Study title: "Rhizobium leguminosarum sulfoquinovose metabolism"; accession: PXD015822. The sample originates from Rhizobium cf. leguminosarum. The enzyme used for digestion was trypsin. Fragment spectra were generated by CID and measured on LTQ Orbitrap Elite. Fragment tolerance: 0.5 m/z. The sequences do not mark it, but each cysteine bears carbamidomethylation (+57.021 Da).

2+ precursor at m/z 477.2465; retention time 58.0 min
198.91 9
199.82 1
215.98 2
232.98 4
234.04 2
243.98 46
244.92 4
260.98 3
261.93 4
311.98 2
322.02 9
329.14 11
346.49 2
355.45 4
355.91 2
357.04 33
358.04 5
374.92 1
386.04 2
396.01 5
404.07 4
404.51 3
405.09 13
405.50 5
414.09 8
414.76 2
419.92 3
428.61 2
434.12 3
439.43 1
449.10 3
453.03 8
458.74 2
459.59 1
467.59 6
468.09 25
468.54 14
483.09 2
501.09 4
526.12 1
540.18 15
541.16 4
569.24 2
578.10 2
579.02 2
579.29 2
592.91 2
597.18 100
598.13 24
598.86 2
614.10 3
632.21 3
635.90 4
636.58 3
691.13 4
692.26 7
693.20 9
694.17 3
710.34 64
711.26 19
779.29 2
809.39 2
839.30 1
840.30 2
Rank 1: SGVLGSMFR [99%]
PTMs: none | Chemical formula: C41H68N12O12S | Precursor error: -1.7 ppm | Cleavages seen: 7 of 8 | Neutral mass: 952.478 Da | Order not fixed by the main ion series: S1-G2
Peak assignments:
mz,ion
243.98,b3
322.02,y2
329.14,a4
357.04,b4
358.04,b4 13C
405.09,y7 2+
414.09,b5
453.03,y3
468.09,precursor-H2O 2+
483.09,b6-H2O
501.09,b6
540.18,y4
541.16,y4 13C
597.18,y5
598.13,y5 13C
614.10,b7-H2O
632.21,b7
692.26,y6-H2O
693.20,y6-NH3
694.17,y6-NH3 13C
710.34,y6
711.26,y6 13C
779.29,b8
809.39,y7